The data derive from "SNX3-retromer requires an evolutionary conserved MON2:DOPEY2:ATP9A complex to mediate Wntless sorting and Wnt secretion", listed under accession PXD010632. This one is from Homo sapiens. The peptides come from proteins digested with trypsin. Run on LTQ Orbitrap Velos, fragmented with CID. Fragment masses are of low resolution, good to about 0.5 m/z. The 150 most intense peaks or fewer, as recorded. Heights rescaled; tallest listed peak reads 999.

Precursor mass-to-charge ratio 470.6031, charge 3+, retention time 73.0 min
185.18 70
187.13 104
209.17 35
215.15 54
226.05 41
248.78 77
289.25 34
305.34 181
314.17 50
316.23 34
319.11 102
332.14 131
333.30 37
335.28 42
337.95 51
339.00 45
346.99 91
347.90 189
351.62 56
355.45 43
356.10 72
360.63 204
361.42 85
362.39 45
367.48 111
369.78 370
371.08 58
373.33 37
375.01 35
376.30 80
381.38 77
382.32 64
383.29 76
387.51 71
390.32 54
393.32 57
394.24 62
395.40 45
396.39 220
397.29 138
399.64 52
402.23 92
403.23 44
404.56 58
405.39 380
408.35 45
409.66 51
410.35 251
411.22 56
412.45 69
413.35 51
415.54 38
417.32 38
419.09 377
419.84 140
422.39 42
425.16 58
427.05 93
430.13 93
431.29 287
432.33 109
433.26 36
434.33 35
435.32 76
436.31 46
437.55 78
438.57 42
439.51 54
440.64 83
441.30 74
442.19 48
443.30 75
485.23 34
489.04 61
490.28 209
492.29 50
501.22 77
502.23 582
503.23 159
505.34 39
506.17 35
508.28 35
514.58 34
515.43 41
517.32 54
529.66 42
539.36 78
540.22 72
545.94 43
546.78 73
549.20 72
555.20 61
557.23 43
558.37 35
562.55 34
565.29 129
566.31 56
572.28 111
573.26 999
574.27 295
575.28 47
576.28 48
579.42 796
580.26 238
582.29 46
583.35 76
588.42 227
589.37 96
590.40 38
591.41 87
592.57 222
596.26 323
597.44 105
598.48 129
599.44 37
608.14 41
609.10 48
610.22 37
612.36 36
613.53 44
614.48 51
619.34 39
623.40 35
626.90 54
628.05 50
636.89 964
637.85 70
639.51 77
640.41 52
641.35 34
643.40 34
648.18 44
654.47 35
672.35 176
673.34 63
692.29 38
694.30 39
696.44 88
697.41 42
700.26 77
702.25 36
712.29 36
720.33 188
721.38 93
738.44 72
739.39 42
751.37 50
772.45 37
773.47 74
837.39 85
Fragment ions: y2 +FR[Label:13C(6)15N(4)] (332.14) | y3 +V (431.29) | y4 +A (502.23) | y5 +A (573.26) | y6 +V (672.35) | y7 +T (773.47) | y11^2+ (636.89) | b5^2+ (319.11) | b6^2+ +T (369.78) | b7 +V (837.39) | b7^2+ (419.09) | b9^2+ +AA (490.28) | b6-18 (720.33) | b7-18^2+ (410.35) | y3 13C (432.33) | y4 13C (503.23) | y5 13C (574.27) | y6 13C (673.34) | b6-18 13C (721.38)
Peptide matches:
- HGR[Label:13C(6)15N(4)]YLTVAAVFR[Label:13C(6)15N(4)] (0.99)
Mods: a heavy SILAC label on R3 and a heavy SILAC label on R12
Chemical formula: C52[13C]12H100N12[15N]8O15
Precursor mass error: +2.3 ppm
Backbone bonds with an ion: 7 of 11
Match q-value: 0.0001
Residues whose order the peaks leave open: G2-L5, F11-R12